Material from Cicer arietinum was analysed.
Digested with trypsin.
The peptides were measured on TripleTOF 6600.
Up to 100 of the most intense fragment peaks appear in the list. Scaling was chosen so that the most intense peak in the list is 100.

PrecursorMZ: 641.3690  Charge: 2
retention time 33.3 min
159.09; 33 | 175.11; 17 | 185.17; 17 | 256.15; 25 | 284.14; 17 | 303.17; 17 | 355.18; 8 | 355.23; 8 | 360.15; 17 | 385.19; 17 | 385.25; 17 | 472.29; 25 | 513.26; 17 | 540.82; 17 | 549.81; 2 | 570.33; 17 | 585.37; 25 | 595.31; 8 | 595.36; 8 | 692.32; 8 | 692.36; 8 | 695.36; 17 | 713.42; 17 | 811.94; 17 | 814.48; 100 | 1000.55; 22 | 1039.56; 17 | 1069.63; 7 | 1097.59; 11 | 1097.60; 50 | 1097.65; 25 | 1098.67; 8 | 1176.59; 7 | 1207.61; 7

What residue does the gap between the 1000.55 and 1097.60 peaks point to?
Spacing 97.05 -> proline (P), residue mass 97.05.

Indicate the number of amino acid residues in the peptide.
Peptide length = 11 residues.

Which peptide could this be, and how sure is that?
AIPWTQLSPIR - near certain

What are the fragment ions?
  159.09 W immonium
  175.11 y1
  385.25 y3
  472.29 y4
  585.37 y5
  713.42 y6
  814.48 y7
  1000.55 y8
  1097.60 y9

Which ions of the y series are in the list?
y1, y3, y4, y5, y6, y7, y8 and y9.

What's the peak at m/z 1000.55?
m/z 1000.55 is assigned as y8, that is, the last 8 residues (WTQLSPIR), charge 1+.

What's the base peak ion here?
m/z 814.48 is labelled y7, which refers to the last 7 residues (TQLSPIR), charge 1+.

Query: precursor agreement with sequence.
m/z (calc) = 641.3693; error = -0.5 ppm.